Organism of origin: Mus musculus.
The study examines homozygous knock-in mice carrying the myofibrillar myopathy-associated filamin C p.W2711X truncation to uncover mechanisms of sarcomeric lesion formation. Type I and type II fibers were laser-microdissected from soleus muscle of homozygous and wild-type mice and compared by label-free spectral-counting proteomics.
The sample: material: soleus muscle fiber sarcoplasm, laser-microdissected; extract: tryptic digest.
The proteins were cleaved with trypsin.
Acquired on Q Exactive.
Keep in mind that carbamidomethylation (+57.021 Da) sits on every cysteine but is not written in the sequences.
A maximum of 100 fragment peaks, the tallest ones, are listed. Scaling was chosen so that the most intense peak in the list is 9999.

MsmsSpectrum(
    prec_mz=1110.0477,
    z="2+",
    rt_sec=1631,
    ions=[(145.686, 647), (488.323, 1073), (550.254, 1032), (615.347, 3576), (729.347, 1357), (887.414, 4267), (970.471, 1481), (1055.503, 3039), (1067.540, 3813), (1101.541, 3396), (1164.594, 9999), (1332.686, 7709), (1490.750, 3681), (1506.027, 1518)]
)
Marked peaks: [(615.347, "y5"), (1067.540, "y9"), (1164.594, "y10"), (1332.686, "y12"), (1490.750, "y14"), (729.347, "b6"), (887.414, "b8"), (1055.503, "b10"), (1101.541, "p-NH3^2"), (550.254, "int(PPPEE)")]
Top candidate: KEENEVSAPAPPPEEPNKEK
Estimated probability: 90%
Not ruled out: none close
Chemical formula: C95H151N25O36 | Precursor mass error: +2.5 ppm | Explained intensity: 90% | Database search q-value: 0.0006 | Protein: Myosin-binding protein C, slow-type (Mybpc1, Q6P6L5) | Location: 7-26 | Observed mass: 2218.081 Da | Order not fixed by the main ion series: K1-V6, S7-A8, P9-A10, P12-E15, P16-K20